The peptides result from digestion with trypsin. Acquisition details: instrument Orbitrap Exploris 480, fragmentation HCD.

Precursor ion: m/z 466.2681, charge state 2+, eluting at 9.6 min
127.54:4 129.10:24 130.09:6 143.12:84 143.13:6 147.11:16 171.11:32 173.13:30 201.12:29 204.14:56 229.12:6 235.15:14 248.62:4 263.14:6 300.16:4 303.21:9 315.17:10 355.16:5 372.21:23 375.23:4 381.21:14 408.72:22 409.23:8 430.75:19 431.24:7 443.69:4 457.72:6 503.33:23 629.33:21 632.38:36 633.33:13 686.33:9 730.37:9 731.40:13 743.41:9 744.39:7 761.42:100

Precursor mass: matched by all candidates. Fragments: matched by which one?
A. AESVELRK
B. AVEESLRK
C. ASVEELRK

Answer: B, AVEESLRK. Looking at matched b and y ions, we get 3 for A, 8 for B and 3 for C.

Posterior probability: 99%
Matched peaks: 761.42 [y6]; 143.12 [a2]; 632.38 [y5]; 171.11 [b2]; 173.13 [int SL-CO]; 201.12 [int SL]; 129.10 [y1-H2O]; 372.21 [y6-H2O²⁺]; 503.33 [y4]; 430.75 [y7²⁺]; 147.11 [y1]; 381.21 [y6²⁺]; 743.41 [y6-H2O]; 744.39 [y6-NH3]; 130.09 [y1-NH3]; 229.12 [int VE]; 300.16 [b3]